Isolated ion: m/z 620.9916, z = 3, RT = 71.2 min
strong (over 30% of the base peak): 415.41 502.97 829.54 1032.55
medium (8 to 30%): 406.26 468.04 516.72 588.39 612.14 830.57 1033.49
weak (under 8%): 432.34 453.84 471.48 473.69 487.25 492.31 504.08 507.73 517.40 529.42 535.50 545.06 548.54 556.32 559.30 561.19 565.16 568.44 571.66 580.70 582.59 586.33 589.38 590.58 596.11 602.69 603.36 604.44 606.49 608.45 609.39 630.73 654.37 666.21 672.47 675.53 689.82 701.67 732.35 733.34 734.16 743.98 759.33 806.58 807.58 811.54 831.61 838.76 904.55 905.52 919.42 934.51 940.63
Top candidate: VKS[Phospho]PLGAEGIPGATAGLSR (99%)
PTMs: phosphorylation on S3 | Elemental formula: C77H134N23O28P | Calculated monoisotopic mass: 1859.9506 Da | Matched intensity: 59% | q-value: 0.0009 | From protein: Myosin XVIIIb (Myo18b, E9PV66) | Protein positions: 2347-2365 | Residues whose order the peaks leave open: V1-P4, L5-G9, T14-A15, G16-R19
Identified fragments: [(406.26, "y9-H2O^2"), (415.41, "y9^2"), (432.34, "y4"), (468.04, "b10-H3PO4^2"), (492.31, "b4"), (516.72, "b10^2 or b11-H3PO4^2"), (545.06, "b12-H3PO4^2"), (604.44, "y6"), (675.53, "y7"), (732.35, "y8"), (829.54, "y9"), (830.57, "y9 M+1"), (919.42, "b9"), (1032.55, "b10"), (1033.49, "b10 M+1")]

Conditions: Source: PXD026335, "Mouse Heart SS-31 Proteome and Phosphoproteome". The sample derives from Mus musculus. For digestion, trypsin was used. Fragmentation mode: CID. Fragment masses are of low resolution, good to about 0.5 m/z.